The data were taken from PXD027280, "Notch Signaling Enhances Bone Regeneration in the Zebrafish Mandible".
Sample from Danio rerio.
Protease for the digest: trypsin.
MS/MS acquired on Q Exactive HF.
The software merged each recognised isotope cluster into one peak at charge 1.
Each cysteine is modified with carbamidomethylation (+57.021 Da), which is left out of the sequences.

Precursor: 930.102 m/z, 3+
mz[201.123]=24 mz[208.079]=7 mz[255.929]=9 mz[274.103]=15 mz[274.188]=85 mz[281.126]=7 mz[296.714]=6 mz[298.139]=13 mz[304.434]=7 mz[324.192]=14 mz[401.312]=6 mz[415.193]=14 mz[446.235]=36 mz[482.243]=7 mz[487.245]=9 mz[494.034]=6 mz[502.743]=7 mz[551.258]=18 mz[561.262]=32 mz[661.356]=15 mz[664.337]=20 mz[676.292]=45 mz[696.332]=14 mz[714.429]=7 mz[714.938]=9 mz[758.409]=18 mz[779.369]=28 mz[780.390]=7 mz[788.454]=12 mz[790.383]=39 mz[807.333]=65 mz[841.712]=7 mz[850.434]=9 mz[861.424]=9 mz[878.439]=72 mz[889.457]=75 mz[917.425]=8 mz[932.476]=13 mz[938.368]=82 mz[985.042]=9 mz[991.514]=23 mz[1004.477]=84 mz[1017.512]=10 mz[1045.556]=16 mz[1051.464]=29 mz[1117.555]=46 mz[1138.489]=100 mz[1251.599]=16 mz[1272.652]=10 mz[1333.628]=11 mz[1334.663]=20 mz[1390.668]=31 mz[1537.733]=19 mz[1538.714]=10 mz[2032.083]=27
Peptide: RNDYQLVDISEGFLSLMMDN(deam)GDVR
Est. probability: 99%
Share of listed intensity explained: 62%
Protein match: Eukaryotic translation initiation factor 5A-1 (eif5a, Q6NX89)
Protein's organism: Danio rerio
Observed mass: 2787.284 Da
Residues whose order the peaks leave open: R1-L6, S10-E11, G21-D22, V23-R24
Annotation: 274.188 [y2], 446.235 [y4], 561.262 [y5], 676.292 [y6], 807.333 [y7], 938.368 [y8], 1051.464 [y9], 1138.489 [y10], 790.383 [b6], 889.457 [b7], 1004.477 [b8], 502.743 [b8^2], 1117.555 [b9], 1333.628 [b11], 1390.668 [b12], 1537.733 [b13], 201.123 [int(IS)], 274.103 [int(SEG)]